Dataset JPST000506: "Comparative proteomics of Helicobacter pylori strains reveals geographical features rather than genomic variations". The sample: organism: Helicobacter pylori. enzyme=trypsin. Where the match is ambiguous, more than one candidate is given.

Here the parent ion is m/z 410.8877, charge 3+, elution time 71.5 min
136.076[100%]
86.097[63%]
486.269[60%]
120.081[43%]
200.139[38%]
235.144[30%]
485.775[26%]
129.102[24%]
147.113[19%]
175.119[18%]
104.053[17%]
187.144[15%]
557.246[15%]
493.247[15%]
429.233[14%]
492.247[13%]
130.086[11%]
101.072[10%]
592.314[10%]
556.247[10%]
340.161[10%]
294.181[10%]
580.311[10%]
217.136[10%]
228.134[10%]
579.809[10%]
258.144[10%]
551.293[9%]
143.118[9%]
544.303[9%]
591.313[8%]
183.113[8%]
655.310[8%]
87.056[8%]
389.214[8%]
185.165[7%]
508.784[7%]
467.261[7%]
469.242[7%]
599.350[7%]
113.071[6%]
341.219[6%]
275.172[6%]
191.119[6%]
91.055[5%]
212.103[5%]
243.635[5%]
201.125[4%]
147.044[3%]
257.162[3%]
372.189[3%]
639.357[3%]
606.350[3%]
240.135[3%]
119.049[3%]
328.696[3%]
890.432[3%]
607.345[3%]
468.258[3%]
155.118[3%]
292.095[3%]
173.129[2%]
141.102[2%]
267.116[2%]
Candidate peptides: {"NLIGSM(+15.99)LPNQK": "very high, 99%"}
Modified residues: oxidation on M6; Monoisotopic mass: 1229.6438 Da; Matched intensity: 42%; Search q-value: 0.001
Ion assignments:
  86.097 immonium L/I
  87.056 a1
  101.072 immonium Q
  104.053 immonium M
  129.102 y1-H2O
  130.086 y1-NH3
  147.113 y1
  200.139 a2
  228.134 b2
  243.635 y4²⁺
  257.162 y2-H2O
  258.144 y2-NH3
  275.172 y2
  292.095 int GSM(+15.99)
  340.161 int PNQ
  341.219 b3
  372.189 y3-NH3
  389.214 y3
  467.261 b5-H2O
  468.258 y4-H2O
  469.242 y4-NH3
  486.269 y4
  599.350 y5
  890.432 y8